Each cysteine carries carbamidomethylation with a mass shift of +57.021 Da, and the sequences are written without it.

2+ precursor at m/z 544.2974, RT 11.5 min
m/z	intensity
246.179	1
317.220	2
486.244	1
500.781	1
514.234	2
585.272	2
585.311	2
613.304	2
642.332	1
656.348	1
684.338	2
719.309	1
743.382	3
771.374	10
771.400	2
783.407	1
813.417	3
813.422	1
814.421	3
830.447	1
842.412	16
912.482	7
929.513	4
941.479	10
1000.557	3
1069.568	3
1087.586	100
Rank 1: SAVNRNEAVK
Reliability: near certain
Mods: none
Calculated mass: 1086.5782 Da
Mass error: +1.9 ppm
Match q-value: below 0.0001
Protein match: Small ribosomal subunit protein uS14 (rpsN, Q9A8U0)
Position in protein: 5-14
Species: Caulobacter vibrioides
Order taken from the database: N4-N6
Peak annotations: parent (1087.59) | b8 (842.41) | b7 (771.37) | b9 (941.48) | y8-NH3 (912.48) | y8 (929.51) | y9 (1000.56) | a7 (743.38) | a8 (814.42) | int NRNE (514.23) | y3 (317.22) | y9(2+) (500.78) | b6 (642.33) | y7 (830.45) | y7-NH3 (813.42) | y2 (246.18)

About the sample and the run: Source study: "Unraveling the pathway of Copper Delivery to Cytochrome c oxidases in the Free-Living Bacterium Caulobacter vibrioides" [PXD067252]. Organism of origin: Caulobacter vibrioides NA1000. Recorded for this sample: strain: NA1000; material: whole cells. Digestion enzyme: trypsin. MS/MS acquired on timsTOF Pro.